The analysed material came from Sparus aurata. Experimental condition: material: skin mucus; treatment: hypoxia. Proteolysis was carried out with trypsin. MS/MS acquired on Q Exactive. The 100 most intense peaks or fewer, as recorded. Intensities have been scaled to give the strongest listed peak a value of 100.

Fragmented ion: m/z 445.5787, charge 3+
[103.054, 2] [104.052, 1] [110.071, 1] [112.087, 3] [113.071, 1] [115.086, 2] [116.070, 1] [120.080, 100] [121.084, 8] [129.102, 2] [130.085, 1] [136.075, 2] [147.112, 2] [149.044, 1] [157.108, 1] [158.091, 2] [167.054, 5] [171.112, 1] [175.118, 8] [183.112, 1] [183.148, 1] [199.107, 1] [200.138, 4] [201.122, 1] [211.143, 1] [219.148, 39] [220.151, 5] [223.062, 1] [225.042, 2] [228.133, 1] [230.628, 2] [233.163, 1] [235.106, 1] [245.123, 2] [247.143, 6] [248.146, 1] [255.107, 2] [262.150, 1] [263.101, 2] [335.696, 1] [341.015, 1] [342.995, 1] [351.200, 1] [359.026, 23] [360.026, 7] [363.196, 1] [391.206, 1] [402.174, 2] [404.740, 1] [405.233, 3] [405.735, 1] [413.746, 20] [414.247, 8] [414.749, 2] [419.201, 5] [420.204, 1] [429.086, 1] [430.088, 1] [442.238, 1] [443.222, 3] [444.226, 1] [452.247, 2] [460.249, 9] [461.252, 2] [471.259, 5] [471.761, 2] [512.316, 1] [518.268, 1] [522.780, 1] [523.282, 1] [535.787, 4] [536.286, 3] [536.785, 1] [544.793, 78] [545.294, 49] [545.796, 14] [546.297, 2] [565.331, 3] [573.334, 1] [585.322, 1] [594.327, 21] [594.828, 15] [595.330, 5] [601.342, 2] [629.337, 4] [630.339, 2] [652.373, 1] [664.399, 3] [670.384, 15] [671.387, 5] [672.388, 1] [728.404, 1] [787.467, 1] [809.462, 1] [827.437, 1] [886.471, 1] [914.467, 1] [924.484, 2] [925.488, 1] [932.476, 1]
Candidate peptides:
  FVFDRPLPTSR: near certain
Formula: C62H95N17O16 | Calculated monoisotopic mass: 1333.7143 Da | Precursor mass error: +0.0 ppm | Explained intensity: 83% | Species: Sparus aurata | Stretches of unproven order: none
Fragment annotation: imm. F (120.080) | y9++ (544.793) | y9++ isotope (545.294) | a2 (219.148) | y10++ (594.327) | y7++ (413.746) | y6 (670.384) | y10++ isotope (594.828) | y9++ 2nd isotope (545.796) | y4 (460.249) | y7++ isotope (414.247) | y1 (175.118) | imm. F isotope (121.084) | b2 (247.143) | internal FDR (419.201) | a2 isotope (220.151) | y8++ (471.259) | y6 isotope (671.387) | y10++ 2nd isotope (595.330) | y9-H2O++ (535.787) | imm. R-NH3 (112.087) | y9-H2O++ isotope (536.286) | y4-NH3 (443.222) | y7-NH3++ (405.233) | y7++ 2nd isotope (414.749) | y8++ isotope (471.761) | y1-NH3 (158.091) | y8-NH3 (924.484) | y2-NH3 (245.123) | y4 isotope (461.252) | internal FD (263.101) | y4++ (230.628) | y9++ 3rd isotope (546.297) | y9-H2O++ 2nd isotope (536.785) | y3 (363.196) | y2 (262.150) | internal FDR isotope (420.204) | internal FD-CO (235.106) | internal PL-CO (183.148) | internal VFDR (518.268) | y7-NH3++ isotope (405.735) | y5 (573.334) | y10-H2O++ (585.322) | y7-NH3 (809.462) | y4-H2O (442.238) | y7-H2O++ (404.740) | y1-H2O (157.108) | b2 isotope (248.146) | y8-NH3 isotope (925.488) | internal PL (211.143) | y6 2nd isotope (672.388) | y6-H2O (652.373) | y6++ (335.696) | y4-NH3 isotope (444.226) | internal PT (199.107) | internal PT-CO (171.112)